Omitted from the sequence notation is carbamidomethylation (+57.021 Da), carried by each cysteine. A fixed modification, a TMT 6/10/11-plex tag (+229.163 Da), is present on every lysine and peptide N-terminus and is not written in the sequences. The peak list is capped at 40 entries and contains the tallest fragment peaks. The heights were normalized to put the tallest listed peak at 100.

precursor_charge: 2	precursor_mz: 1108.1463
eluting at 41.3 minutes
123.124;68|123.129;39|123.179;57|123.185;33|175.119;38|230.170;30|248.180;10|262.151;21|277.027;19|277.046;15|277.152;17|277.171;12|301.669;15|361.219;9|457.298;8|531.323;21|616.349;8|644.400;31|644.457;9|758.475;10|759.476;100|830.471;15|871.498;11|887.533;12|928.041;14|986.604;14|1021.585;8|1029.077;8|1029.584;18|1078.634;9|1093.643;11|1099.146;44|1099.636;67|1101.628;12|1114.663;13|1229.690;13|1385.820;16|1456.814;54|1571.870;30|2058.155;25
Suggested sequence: GKDQVQSALGEIGLVSR 99%
Elemental formula: C90[13C]8H169N25[15N]2O30
Precursor mass error: +1.9 ppm
Cleavages seen: 12 of 16
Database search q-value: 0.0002
Protein: Polyhydroxyalkanoate synthesis regulator phasin (DQK91_09500, A0A6P1ZJK4)
Location: 63-79
Organism: Oceanidesulfovibrio marinus
Peak annotations: 175.12 -> y1, 230.17 -> cleaved tag, 262.15 -> y2, 361.22 -> y3, 531.32 -> y5, 644.40 -> y6, 644.46 -> b2, 759.48 -> b3, 830.47 -> y8, 871.50 -> b13^2, 887.53 -> b4, 928.04 -> b14^2, 986.60 -> b5, 1099.15 -> precursor-18^2, 1099.64 -> precursor-17^2, 1101.63 -> y11, 1114.66 -> b6, 1229.69 -> y12, 1385.82 -> b9, 1456.81 -> y14, 1571.87 -> b11

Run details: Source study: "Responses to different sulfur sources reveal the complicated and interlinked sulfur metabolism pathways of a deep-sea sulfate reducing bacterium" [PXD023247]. The specimen is from Oceanidesulfovibrio marinus. The sample: run type: fraction series; strain: CS1; material: cells. The peptides come from proteins digested with trypsin. Data were collected with HCD fragmentation on Q Exactive Plus.